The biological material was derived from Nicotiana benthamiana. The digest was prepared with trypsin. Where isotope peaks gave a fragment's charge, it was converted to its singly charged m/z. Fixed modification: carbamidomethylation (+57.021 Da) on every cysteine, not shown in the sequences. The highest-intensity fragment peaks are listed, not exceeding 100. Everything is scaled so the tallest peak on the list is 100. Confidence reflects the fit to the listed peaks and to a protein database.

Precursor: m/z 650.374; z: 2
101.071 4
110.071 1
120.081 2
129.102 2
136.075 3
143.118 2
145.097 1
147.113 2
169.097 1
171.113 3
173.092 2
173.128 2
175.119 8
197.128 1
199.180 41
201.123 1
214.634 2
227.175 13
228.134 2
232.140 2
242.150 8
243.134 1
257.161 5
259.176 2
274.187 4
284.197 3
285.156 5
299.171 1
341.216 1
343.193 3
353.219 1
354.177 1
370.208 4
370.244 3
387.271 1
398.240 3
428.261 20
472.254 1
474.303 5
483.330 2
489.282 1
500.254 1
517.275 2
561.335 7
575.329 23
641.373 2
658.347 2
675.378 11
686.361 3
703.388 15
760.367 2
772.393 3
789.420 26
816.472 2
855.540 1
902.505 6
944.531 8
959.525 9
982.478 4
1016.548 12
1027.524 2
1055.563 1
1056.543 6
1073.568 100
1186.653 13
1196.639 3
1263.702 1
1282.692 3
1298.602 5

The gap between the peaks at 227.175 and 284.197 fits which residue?
The peaks are 57.022 apart, matching glycine (G) with residue mass 57.021.

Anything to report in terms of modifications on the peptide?
No, nothing to report.

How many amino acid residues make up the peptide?
A total of 13 residues.

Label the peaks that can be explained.
ion	m/z
y1 +R	175.119
y2 +V	274.187
y3 +I	387.271
y4 +S	474.303
y5 +S	561.335
y6 +N	675.378
y7 +N	789.420
y8 +L	902.505
y9 +G	959.525
y10 +G	1016.548
y11 +G	1073.568
y12 +L	1186.653
b2 +LL	227.175
b3 +G	284.197
b4 +G	341.216
b5 +G	398.240
y2-NH3	257.161
y3-NH3	370.244
y6-NH3	658.347
y7-NH3	772.393
y11-H2O	1055.563
y11-NH3	1056.543
a2	199.180
internal LG-CO	143.118
internal LG	171.113
internal SI-CO	173.128
internal SI	201.123
internal LN	228.134
internal GLN	285.156

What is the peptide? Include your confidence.
LLGGGLNNSSIVR (prob. 0.99)

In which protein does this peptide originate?
CCT-theta (LOC104241930, A0A1U7XZX0, Nicotiana sylvestris), residues 205 to 217; it is shared, with other genes numbering 1.

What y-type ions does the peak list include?
y1, y2, y3, y4, y5, y6, y7, y8, y9, y10, y11 and y12.

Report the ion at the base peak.
That peak, m/z 1073.568, is y11: the last 11 residues (GGGLNNSSIVR), charge 1+.